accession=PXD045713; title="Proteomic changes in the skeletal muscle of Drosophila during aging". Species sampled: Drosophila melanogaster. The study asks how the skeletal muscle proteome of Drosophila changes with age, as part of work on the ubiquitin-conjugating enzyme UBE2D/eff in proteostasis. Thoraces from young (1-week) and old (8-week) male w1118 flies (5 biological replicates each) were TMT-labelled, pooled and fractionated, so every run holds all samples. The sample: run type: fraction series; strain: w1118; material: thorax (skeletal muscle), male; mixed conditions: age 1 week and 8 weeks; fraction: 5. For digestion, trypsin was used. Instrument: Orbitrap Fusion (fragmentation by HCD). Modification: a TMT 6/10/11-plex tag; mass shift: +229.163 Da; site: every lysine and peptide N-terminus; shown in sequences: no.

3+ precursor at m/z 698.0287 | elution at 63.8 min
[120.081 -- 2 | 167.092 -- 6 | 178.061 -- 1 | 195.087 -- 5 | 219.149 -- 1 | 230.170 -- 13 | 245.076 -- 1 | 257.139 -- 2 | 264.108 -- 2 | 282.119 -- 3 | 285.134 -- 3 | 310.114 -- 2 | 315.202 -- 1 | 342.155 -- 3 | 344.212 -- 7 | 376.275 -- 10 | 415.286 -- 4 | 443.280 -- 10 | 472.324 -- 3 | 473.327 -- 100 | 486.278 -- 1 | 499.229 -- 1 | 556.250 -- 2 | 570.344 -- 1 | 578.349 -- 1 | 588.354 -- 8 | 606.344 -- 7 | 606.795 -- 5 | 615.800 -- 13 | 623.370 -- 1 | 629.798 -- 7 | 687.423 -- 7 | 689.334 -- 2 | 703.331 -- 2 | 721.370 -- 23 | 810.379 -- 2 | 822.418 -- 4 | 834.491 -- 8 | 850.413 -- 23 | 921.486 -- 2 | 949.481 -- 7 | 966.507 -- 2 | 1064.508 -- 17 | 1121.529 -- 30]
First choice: NVYDEVDGHFVDPK (firm)
Modifications: only the fixed ones
Elemental formula: C89[13C]8H144N20[15N]2O29
Monoisotopic mass: 2091.0679 Da
Precursor error: -1.7 ppm
Matched intensity: 90%
Backbone bonds with an ion: 13 of 13
Species: Drosophila melanogaster
Residues the ladder does not order: none
Annotation:
[120.081 -- 2 "immonium F" | 167.092 -- 6 "internal-GH-CO" | 178.061 -- 1 "unknown" | 195.087 -- 5 "internal-GH" | 219.149 -- 1 "unknown" | 230.170 -- 13 "cleaved tag" | 245.076 -- 1 "internal-DE" | 257.139 -- 2 "internal-HF-CO" | 264.108 -- 2 "unknown" | 282.119 -- 3 "unknown" | 285.134 -- 3 "internal-HF" | 310.114 -- 2 "internal-DGH" | 315.202 -- 1 "unknown" | 342.155 -- 3 "internal-GHF" | 344.212 -- 7 "b1" | 376.275 -- 10 "y1" | 415.286 -- 4 "a2" | 443.280 -- 10 "b2" | 472.324 -- 3 "unknown" | 473.327 -- 100 "y2" | 486.278 -- 1 "y6^2" | 499.229 -- 1 "internal-HFVD" | 556.250 -- 2 "unknown" | 570.344 -- 1 "y3-H2O" | 578.349 -- 1 "a3" | 588.354 -- 8 "y3" | 606.344 -- 7 "b3" | 606.795 -- 5 "unknown" | 615.800 -- 13 "unknown" | 623.370 -- 1 "unknown" | 629.798 -- 7 "b9^2" | 687.423 -- 7 "y4" | 689.334 -- 2 "unknown" | 703.331 -- 2 "b10^2" | 721.370 -- 23 "b4" | 810.379 -- 2 "b12^2" | 822.418 -- 4 "a5" | 834.491 -- 8 "y5" | 850.413 -- 23 "b5" | 921.486 -- 2 "a6" | 949.481 -- 7 "b6" | 966.507 -- 2 "unknown" | 1064.508 -- 17 "b7" | 1121.529 -- 30 "b8"]